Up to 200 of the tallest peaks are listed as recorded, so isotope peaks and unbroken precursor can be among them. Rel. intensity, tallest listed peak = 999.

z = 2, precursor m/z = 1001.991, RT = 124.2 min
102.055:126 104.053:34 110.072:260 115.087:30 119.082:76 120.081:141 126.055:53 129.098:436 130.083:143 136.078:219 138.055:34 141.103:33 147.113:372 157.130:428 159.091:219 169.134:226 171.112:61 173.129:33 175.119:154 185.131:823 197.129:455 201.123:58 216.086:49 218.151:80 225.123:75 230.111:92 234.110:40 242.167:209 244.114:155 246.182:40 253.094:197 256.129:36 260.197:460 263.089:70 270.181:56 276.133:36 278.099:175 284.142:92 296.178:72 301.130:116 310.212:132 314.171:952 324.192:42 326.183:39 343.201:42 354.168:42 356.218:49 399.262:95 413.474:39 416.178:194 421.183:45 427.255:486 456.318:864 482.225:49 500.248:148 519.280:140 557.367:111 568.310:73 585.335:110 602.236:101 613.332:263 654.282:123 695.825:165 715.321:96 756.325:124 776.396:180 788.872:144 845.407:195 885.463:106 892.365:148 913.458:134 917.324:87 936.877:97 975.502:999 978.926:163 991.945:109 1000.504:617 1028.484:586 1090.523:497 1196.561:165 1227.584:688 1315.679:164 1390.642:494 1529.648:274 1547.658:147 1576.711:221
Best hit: AIELWYHDPAC(+45.99)TTPVLK
Estimated confidence: 99%
Modifications: methylthio (MMTS) blocking on C11; Elemental formula: C92H139N21O25S2; Matched intensity: 68%; Bond coverage: 12 of 16; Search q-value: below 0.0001; Species: Gallus gallus; Order not shown by the fragments: A1-I2, P9-A10, C11-T12, P14-V15
Peak assignments: [(102.06, "imm E"), (110.07, "imm H"), (136.08, "imm Y"), (147.11, "y1"), (159.09, "imm W"), (169.13, "int PV-CO"), (185.13, "b2"), (197.13, "int PV"), (253.09, "int HD"), (260.20, "y2"), (301.13, "int YH"), (310.21, "int PVL"), (314.17, "b3"), (356.22, "int IEL"), (399.26, "a4"), (421.18, "int HDPA"), (427.26, "b4"), (456.32, "y4"), (557.37, "y5"), (585.34, "a5"), (602.24, "int WYHD"), (613.33, "b5"), (695.83, "y12++"), (776.40, "b6"), (788.87, "y13++"), (845.41, "y14++"), (885.46, "a7"), (913.46, "b7"), (975.50, "y9"), (1028.48, "b8"), (1090.52, "y10"), (1196.56, "b10"), (1227.58, "y11"), (1390.64, "y12"), (1529.65, "b13-H2O"), (1547.66, "b13"), (1576.71, "y13")]

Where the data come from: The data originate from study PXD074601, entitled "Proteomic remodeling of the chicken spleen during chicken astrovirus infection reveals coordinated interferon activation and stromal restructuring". The biological source of the sample is Gallus gallus. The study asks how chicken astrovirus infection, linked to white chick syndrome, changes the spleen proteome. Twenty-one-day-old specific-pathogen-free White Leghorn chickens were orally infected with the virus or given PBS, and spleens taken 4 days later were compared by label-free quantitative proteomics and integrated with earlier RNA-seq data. Experimental condition: strain: specific-pathogen-free White Leghorn; material: spleen; time: 4 days post-infection. Protease used: trypsin. Data acquired on Q Exactive.